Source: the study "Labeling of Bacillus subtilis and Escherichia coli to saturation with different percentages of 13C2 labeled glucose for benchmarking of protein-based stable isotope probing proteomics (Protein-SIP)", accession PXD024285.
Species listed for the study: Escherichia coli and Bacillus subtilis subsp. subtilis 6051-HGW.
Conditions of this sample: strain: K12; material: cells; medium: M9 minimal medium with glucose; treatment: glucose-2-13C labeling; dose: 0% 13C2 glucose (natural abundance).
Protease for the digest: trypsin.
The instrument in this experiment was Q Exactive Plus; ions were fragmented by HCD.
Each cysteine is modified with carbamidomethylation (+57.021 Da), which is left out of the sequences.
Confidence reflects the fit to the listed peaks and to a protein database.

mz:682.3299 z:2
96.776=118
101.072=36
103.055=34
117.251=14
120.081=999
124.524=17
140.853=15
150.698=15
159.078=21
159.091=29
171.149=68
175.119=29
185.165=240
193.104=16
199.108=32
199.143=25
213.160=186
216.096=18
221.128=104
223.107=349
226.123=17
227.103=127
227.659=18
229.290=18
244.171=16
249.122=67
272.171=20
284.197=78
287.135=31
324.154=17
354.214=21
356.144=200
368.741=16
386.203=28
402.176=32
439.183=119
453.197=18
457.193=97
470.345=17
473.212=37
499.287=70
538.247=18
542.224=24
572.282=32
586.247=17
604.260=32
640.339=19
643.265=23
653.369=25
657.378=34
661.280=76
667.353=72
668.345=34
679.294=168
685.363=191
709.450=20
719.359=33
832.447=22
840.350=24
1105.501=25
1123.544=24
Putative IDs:
#1 VIASQWPEETFG: 0.99
Mods: none
Molecular formula: C63H90N14O20
Error: -0.2 ppm
Backbone bonds with an ion: 7 of 11
Residues whose order the peaks leave open: V1-I2, S4-Q5, P7-E8, F11-G12
Annotation:
imm F 120.081
y2 223.107
a2 185.165
int(PEE) 356.144
b6 685.363
b2 213.160
y6 679.294
int(PE) 227.103
int(TF-CO) 221.128
int(PEET) 457.193
b3 284.197
y6-H2O 661.280
b6-H2O 667.353
b5 499.287
int(TF) 249.122
int(ASQW) 473.212
imm Q 101.072
b6-NH3 668.345
int(PE-CO) 199.108
int(PEETF) 604.260
int(SQW) 402.176
int(ASQ) 287.135
imm W 159.091
b10-H2O 1123.544
int(WPEE) 542.224
int(AS) 159.078
int(SQ) 216.096
y4 453.197
y3 324.154